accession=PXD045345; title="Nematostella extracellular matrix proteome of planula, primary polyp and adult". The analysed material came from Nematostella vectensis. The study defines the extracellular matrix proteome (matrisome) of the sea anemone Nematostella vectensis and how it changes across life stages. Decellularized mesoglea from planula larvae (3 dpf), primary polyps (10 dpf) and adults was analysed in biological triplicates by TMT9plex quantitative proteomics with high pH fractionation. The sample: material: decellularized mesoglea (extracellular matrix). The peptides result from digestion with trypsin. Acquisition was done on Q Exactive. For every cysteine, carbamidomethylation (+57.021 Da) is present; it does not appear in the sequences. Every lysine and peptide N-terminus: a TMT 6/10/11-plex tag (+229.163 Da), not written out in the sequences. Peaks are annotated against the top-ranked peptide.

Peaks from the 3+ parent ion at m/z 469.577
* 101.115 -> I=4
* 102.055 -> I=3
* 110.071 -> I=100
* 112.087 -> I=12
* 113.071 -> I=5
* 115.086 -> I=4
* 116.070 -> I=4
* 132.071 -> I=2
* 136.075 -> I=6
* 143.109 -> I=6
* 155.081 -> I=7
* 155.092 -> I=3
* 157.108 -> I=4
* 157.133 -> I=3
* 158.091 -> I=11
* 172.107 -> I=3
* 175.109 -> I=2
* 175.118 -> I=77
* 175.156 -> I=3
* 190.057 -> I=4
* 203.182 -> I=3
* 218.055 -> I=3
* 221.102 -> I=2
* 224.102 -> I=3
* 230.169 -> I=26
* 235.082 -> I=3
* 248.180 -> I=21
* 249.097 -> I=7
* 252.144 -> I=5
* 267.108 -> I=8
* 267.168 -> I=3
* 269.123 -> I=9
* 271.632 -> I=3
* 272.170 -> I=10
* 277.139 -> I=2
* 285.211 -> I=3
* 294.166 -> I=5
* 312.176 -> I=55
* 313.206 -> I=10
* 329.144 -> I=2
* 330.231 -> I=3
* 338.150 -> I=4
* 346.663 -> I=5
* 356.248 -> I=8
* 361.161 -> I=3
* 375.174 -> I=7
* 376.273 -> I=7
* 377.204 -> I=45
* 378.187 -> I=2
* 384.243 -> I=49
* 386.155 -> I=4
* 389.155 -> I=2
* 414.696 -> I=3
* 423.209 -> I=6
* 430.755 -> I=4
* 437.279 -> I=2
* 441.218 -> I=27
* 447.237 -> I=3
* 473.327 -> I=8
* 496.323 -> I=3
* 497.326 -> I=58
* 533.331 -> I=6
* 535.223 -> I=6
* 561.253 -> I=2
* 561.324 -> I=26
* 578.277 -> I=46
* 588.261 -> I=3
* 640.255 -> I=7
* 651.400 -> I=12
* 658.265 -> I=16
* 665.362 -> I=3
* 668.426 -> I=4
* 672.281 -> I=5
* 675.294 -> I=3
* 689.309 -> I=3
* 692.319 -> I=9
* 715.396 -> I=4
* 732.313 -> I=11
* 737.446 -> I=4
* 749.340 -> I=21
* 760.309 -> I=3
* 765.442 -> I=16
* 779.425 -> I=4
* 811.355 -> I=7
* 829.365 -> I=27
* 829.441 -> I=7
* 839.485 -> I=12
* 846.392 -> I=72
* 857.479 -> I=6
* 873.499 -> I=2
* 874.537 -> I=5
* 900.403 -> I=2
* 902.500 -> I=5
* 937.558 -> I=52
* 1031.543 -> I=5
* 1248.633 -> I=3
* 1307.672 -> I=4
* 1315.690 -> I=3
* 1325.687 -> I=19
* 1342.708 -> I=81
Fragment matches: y1 at 175.118 | y2 at 312.176 | y3 at 441.218 | y4 at 578.277 | y5 at 692.319 | y5++ at 346.663 | y6 at 749.340 | y6++ at 375.174 | y7 at 846.392 | b1 at 377.204 | b3 at 561.324 | b5 at 715.396 | b6 at 829.441 | y1-H2O at 157.108 | y1-NH3 at 158.091 | y2-H2O at 294.166 | y3-H2O at 423.209 | y4-NH3 at 561.253 | y5-NH3 at 675.294 | y5-NH3++ at 338.150 | y6-NH3 at 732.313 | y7-NH3 at 829.365 | y7-H2O++ at 414.696 | b2-CH4SO at 384.243 | b3-CH4SO at 497.326 | b5-CH4SO at 651.400 | b6-CH4SO at 765.442 | b7-CH4SO at 902.500 | b8-CH4SO at 1031.543 | a3 at 533.331 | internal PG at 155.081 | internal HE-H2O at 249.097 | internal HE at 267.108 | internal PGN at 269.123 | internal PGNHE at 535.223 | internal PGNHEH at 672.281 | E immonium at 102.055 | H immonium at 110.071 | R-NH3 immonium at 112.087 | whole tag at 230.169
Suggested sequence: M[Oxidation]ALPGNHEHR, very strong, 99%
Mods: oxidation on M1
Formula: C56[13C]4H96N19[15N]O17S
Matched intensity: 66%
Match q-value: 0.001
Protein match: Purple acid phosphatase (NEMVEDRAFT_v1g208279, A7S863)
Location: 205-214
Taxon: Nematostella vectensis
Precursor neutral mass: 1405.709 Da
Order not fixed by the main ion series: A2-L3